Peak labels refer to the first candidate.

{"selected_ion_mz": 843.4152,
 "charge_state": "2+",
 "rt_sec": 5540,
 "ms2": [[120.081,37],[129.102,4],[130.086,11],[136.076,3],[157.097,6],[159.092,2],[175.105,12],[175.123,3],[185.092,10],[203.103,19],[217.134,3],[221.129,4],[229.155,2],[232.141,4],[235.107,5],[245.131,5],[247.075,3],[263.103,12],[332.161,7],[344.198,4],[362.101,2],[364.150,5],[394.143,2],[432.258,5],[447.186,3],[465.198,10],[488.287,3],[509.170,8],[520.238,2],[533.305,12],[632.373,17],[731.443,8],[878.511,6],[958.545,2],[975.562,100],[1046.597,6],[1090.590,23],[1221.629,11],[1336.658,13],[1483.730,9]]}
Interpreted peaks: -
Call: unknown

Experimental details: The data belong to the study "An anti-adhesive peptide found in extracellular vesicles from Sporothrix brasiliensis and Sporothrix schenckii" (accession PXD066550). Organism(s): Sporothrix sp. The digest was prepared with trypsin. The instrument was Orbitrap Exploris 480, and the fragmentation method was HCD.